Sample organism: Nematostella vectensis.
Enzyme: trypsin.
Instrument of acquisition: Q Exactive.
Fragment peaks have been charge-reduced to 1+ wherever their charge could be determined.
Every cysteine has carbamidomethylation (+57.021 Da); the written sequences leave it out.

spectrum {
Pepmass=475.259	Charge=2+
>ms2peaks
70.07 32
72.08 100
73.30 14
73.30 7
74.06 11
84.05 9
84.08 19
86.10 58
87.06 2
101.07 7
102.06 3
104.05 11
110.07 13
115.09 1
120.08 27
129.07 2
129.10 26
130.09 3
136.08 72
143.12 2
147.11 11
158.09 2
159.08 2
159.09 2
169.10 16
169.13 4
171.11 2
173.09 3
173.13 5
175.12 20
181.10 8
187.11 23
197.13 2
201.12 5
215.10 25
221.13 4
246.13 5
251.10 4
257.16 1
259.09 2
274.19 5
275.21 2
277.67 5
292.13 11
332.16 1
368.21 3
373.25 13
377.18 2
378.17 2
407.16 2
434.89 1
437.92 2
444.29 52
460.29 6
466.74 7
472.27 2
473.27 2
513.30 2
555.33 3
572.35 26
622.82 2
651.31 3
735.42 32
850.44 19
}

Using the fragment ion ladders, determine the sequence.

Precursor neutral mass is 948.503 Da (m/z 475.259, charge state 2+).

Reading from the C-terminal end, the y series starts at water plus a proton (19.018):
y1 175.12: +156.10 = R
y2 274.19: +99.07 = V
y3 373.25: +99.06 = V
y4 444.29: +71.04 = A
y5 572.35: +128.06 = Q
y6 735.42: +163.07 = Y
y7 850.44: +115.02 = D
End of the y ladder to MH+: 99.07 = V

b-ion series, N-terminus onward, starting at 1.007 (a proton):
b2 215.10: +214.09 = a mass that would fit D + V
b3 378.17: +163.07 = Y

Result: VDYQAVVR, 948.503 Da (calculated).

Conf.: 99%
Ions assigned:
* 175.12 = y1
* 274.19 = y2
* 373.25 = y3
* 444.29 = y4
* 572.35 = y5
* 735.42 = y6
* 368.21 = y6^2
* 850.44 = y7
* 215.10 = b2
* 378.17 = b3
* 158.09 = y1-NH3
* 257.16 = y2-NH3
* 555.33 = y5-NH3
* 187.11 = a2
* 143.12 = int(AV-CO)
* 171.11 = int(AV)
* 292.13 = int(YQ)
* 407.16 = int(DYQ)
* 72.08 = imm. V
* 84.05 = imm. Q-NH3
* 101.07 = imm. Q
* 136.08 = imm. Y